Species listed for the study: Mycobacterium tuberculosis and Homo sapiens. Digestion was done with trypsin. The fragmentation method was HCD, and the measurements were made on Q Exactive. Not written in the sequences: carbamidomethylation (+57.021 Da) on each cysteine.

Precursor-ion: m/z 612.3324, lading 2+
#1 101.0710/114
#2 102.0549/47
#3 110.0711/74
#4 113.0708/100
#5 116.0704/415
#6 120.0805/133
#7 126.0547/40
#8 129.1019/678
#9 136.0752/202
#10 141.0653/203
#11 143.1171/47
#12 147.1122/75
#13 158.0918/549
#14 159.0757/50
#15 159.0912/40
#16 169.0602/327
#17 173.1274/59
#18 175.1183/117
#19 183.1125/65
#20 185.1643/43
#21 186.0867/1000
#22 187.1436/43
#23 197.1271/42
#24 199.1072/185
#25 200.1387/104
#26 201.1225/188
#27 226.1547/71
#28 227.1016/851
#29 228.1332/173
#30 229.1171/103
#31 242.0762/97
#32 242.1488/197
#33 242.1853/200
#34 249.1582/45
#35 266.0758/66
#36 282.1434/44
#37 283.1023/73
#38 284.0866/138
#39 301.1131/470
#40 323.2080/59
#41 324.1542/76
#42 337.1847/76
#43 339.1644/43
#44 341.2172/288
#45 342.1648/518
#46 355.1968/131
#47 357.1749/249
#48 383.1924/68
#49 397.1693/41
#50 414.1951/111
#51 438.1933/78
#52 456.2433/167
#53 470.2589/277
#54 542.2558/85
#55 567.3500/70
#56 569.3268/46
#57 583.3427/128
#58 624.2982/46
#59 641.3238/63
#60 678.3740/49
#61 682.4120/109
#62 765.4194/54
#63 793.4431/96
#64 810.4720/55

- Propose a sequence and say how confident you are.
  NADLQVLKPEP
Confidence in the match: 0.99

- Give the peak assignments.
  101.07 is imm. Q, 102.05 is imm. E, 116.07 is y1, 158.09 is a2, 169.06 is b2-NH3, 186.09 is b2, 200.14 is QV-CO internal, 201.12 is DL-CO internal, 226.15 is KP internal, 227.10 is y2-H2O, 228.13 is QV internal, 229.12 is DL internal, 242.15 is LQ internal, 242.19 is LK internal, 283.10 is b3-H2O, 284.09 is b3-NH3, 301.11 is b3, 324.15 is y3-H2O, 337.18 is KPE-H2O internal, 341.22 is LQV internal, 342.16 is y3, 355.20 is KPE internal, 357.17 is DLQ internal, 397.17 is b4-NH3, 414.20 is b4, 456.24 is DLQV internal, 470.26 is y4, 542.26 is b5, 583.34 is y5, 624.30 is b6-NH3, 641.32 is b6, 682.41 is y6, 793.44 is y7-NH3, 810.47 is y7